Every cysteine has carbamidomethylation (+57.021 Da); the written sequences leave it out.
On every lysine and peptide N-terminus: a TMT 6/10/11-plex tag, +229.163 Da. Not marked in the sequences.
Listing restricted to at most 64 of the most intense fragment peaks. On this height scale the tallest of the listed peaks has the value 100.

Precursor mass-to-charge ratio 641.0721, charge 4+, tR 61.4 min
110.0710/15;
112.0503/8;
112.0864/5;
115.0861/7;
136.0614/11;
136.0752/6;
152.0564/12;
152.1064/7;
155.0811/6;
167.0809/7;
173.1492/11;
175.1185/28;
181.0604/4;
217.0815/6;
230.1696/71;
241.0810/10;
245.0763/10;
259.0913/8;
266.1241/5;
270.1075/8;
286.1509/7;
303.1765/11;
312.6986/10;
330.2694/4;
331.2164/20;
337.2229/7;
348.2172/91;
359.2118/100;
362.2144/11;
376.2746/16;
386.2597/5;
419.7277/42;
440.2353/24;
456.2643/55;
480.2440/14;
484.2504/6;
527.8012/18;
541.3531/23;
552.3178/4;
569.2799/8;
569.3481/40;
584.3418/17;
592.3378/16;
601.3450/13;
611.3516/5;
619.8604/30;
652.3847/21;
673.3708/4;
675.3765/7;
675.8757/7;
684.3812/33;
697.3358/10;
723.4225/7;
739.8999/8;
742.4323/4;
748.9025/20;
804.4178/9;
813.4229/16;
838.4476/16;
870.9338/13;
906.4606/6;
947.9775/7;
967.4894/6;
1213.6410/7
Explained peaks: 175.12 [y1 +R] | 303.18 [y2 +Q] | 440.24 [y3 +H] | 569.28 [y4 +E] | 697.34 [y5 +Q] | 527.80 [y6 2+ +K] | 584.34 [y7 2+ +L] | 619.86 [y8 2+ +A] | 684.38 [y9 2+ +E] | 748.90 [y10 2+ +E] | 813.42 [y11 2+ +E] | 870.93 [y12 2+ +D] | 906.46 [y13 2+ +A] | 359.21 [b1 +E] | 456.26 [b2 +P] | 569.35 [b3 +L] | 286.15 [y2-NH3] | 611.35 [y8-NH3 2+] | 675.38 [y9-H2O 2+] | 739.90 [y10-H2O 2+] | 804.42 [y11-H2O 2+] | 947.98 [y14-H3PO4 2+] | 652.38 [b4-H3PO4] | 723.42 [b5-H3PO4] | 838.45 [b6-H3PO4] | 967.49 [b7-H3PO4] | 331.22 [a1] | 541.35 [a3] | 217.08 [internal DE-CO] | 241.08 [internal EE-H2O] | 245.08 [internal DE] | 259.09 [internal EE] | 266.12 [internal HQ] | 110.07 [immonium H] | 112.09 [immonium R-NH3] | 230.17 [intact tag] | 675.88 [y9-H2O 2+ isotope]
Sequences that fit:
1) EPLT[+79.9663]ADEEEALKQEHQR | 0.99
Chemical formula: C100[13C]8H176N27[15N]2O40P; Precursor error: +0.7 ppm; Backbone bonds with an ion: 16 of 16; Source protein: Bromodomain adjacent to zinc finger domain protein 1A (BAZ1A, Q9NRL2); Residues: 768-784; Stretches of unproven order: none

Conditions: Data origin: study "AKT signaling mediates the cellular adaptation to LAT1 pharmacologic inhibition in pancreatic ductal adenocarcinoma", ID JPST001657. Sample organism: Homo sapiens. The digestion used trypsin. Mass spectrometer used: Q Exactive.